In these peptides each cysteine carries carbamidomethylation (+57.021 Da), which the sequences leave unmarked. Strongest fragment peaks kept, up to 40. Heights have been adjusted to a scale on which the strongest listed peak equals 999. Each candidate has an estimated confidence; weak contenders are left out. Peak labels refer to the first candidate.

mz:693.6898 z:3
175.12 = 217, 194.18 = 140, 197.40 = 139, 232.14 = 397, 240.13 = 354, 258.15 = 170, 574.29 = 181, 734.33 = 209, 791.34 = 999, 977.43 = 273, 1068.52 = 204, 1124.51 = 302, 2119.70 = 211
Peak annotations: [(175.12, "y1"), (232.14, "y2"), (240.13, "b3-H2O"), (258.15, "b3"), (574.29, "y5"), (734.33, "y6"), (791.34, "y7"), (977.43, "y9"), (1124.51, "y10")]
Rank 1: GTVLEILGTAFSVGCQVDGR (confidence 0.90)
Formula: C89H147N25O30S; Error: +0.4 ppm; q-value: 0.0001; From protein: 60S ribosomal protein L12 (ASPBRDRAFT_27974, A0A1L9UTF8); Location: 127-146; Residues whose order the peaks leave open: G1-V3, L4-A10, S12-V13, Q16-D18

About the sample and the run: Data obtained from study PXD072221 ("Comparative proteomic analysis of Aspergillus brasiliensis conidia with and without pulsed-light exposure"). Material from Aspergillus brasiliensis CBS 101740 was analysed. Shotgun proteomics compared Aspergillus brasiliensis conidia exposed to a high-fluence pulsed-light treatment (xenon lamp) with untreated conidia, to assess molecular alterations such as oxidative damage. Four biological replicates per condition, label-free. Experimental condition: strain: CBS 101740; material: conidia; treatment: pulsed light; dose: 1.24 J/cm2. Cleavage enzyme: trypsin. The mass spectrometer used for acquisition was Q Exactive HF.